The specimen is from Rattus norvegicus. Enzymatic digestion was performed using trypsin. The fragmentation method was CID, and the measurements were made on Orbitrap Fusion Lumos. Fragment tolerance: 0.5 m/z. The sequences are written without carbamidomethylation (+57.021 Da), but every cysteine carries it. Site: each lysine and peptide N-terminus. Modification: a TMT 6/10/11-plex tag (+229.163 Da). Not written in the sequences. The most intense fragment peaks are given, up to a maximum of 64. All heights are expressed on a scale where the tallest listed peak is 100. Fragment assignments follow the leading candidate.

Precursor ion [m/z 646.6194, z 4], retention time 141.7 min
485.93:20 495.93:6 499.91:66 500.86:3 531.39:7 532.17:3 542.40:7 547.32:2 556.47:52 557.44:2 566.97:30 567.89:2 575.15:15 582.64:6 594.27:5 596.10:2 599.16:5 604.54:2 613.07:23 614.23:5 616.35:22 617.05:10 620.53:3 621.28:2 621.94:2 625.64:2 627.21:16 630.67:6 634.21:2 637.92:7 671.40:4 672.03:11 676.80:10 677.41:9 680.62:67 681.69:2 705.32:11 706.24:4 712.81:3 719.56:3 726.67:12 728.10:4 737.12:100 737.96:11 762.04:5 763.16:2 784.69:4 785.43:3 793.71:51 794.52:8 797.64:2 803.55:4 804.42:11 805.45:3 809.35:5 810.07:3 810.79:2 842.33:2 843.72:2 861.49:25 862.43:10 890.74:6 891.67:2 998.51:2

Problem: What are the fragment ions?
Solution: y9++ = 566.97; y10++ = 616.35; y11++ = 680.62; y12++ = 737.12; y13++ = 793.71; y14+++ = 575.15; y16+++ = 627.21; b5 = 705.32; b6 = 804.42; b7 = 861.49; b8 = 998.51; b8++ = 499.91; b9++ = 556.47; b10++ = 613.07; b11++ = 676.80; b12++ = 726.67; b5 isotope = 706.24; b6 isotope = 805.45; b7 isotope = 862.43

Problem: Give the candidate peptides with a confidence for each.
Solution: TGSTEVGHLIQVAAGSSNLKR [firm]

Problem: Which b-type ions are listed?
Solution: b5, b6, b7, b8, b9, b10, b11 and b12.

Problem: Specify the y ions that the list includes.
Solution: y9, y10, y11, y12, y13, y14 and y16.